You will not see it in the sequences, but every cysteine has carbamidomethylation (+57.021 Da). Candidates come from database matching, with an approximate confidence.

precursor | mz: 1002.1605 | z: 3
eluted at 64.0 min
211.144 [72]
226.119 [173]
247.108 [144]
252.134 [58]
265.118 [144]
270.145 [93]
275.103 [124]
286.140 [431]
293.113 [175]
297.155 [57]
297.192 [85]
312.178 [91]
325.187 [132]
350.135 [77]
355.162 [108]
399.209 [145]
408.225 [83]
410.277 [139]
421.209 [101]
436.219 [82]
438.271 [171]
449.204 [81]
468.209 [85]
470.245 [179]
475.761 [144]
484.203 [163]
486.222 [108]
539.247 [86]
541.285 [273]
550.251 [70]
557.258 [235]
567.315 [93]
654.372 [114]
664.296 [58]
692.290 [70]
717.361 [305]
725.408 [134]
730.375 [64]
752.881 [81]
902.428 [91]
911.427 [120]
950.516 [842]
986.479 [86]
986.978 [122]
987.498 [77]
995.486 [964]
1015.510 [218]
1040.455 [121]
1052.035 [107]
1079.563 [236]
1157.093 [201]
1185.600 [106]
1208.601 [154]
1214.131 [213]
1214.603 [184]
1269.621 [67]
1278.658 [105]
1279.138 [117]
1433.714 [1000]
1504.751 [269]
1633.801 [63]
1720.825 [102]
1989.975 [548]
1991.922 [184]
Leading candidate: GVEYEGGPLLPATSEAPQEEPQALAASHR
Certainty: 0.99
Molecular formula: C130H202N36O46 | Monoisotopic mass: 3003.4574 Da | Precursor mass error: +0.8 ppm | Share of listed intensity explained: 82% | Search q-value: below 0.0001 | Protein: Transporter, small conductance mechanosensitive ion channel (MscS) family (MXAN_0606, Q1DEP9)
Ions assigned: 211.144 [PL internal] | 226.119 [PQ internal] | 252.134 [PAT-18 internal] | 265.118 [EY-28 internal] | 270.145 [PAT internal] | 275.103 [EY-18 internal] | 286.140 [b3] | 293.113 [EY internal] | 297.155 [APQ internal] | 312.178 [y2] | 325.187 [GGPL internal] | 350.135 [YEG internal] | 355.162 [PQE internal] | 399.209 [y3] | 421.209 [a4] | 449.204 [b4] | 470.245 [y4] | 475.761 [y9(2+)] | 484.203 [PQEE internal] | 486.222 [PATSE internal] | 541.285 [y5] | 557.258 [PATSEA internal] | 654.372 [y6] | 664.296 [a7] | 692.290 [b7] | 717.361 [y13(2+)] | 725.408 [y7] | 752.881 [y14(2+)] | 902.428 [b9] | 950.516 [y9] | 986.479 [y19-18(2+)] | 986.978 [y19-17(2+)] | 995.486 [y19(2+)] | 1015.510 [b10] | 1052.035 [y20(2+)] | 1079.563 [y10] | 1157.093 [y22(2+)] | 1185.600 [y23(2+)] | 1208.601 [y11] | 1214.131 [y24(2+)] | 1269.621 [y25-18(2+)] | 1433.714 [y13] | 1504.751 [y14] | 1633.801 [y15] | 1720.825 [y16] | 1989.975 [y19]

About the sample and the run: The sample comes from Myxococcus xanthus DK 1622. Sample details: strain: DK1622 derivative. Protease: trypsin. Spectra were acquired on Q Exactive.